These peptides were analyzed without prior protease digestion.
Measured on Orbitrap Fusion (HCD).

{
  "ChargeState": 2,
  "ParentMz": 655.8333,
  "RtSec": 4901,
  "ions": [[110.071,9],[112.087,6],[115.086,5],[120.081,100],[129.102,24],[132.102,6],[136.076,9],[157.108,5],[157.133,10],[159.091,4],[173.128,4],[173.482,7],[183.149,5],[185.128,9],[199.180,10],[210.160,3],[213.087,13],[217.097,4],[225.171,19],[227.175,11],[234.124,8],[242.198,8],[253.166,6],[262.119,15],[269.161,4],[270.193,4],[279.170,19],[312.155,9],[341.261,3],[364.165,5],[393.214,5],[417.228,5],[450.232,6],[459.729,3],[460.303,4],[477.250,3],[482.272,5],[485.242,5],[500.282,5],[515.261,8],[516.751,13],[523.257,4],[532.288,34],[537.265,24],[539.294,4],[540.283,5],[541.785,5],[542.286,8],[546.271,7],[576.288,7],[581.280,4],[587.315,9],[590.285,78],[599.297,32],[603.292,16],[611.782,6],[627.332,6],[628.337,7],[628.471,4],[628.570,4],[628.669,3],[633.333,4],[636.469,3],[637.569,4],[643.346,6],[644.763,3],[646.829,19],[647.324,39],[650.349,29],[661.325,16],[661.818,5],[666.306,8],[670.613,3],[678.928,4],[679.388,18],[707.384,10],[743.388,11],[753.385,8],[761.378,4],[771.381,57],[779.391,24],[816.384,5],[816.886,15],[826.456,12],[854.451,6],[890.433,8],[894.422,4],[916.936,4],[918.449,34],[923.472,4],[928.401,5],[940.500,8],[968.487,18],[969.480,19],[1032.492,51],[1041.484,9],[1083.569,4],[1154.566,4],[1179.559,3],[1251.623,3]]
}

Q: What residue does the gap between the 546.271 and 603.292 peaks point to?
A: Measured gap 57.021 versus residue mass 57.021: a match to glycine (G).

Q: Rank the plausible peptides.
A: {"RIM[Oxidation]EGPAFNFL": "99%"}

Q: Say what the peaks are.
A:
- 120.08: Imm-F
- 590.29: b10(2+)
- 771.38: b7
- 1032.49: b9
- 647.32: parent-17(2+)
- 918.45: b8
- 279.17: y2
- 646.83: parent-18(2+)
- 603.29: b5
- 262.12: int(FN)
- 516.75: b9(2+)
- 743.39: a7
- 707.38: b7-64
- 234.12: int(FN-28)
- 242.20: a2
- 546.27: b4
- 132.10: y1
- 112.09: Imm-R-17
- 253.17: b2-17
- 854.45: b8-64
- 393.21: y3
- 540.28: y4
- 482.27: b4-64
- 417.23: b3
- 581.28: b10-18(2+)
- 1154.57: y10
- 270.19: b2
- 539.29: b5-64
- 523.26: y4-17
- 1179.56: b10
- 459.73: b8(2+)

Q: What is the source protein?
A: Pyruvate dehydrogenase E1 component subunit beta, mitochondrial (PDHB, P11177), residues 308 to 318.

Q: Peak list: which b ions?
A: b2, b3, b4, b5, b7, b8, b9 and b10.

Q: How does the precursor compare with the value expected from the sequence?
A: From the calculated m/z, 655.8317, an error of +2.4 ppm follows.

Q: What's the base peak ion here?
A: m/z 120.081: Imm-F, the immonium ion of phenylalanine.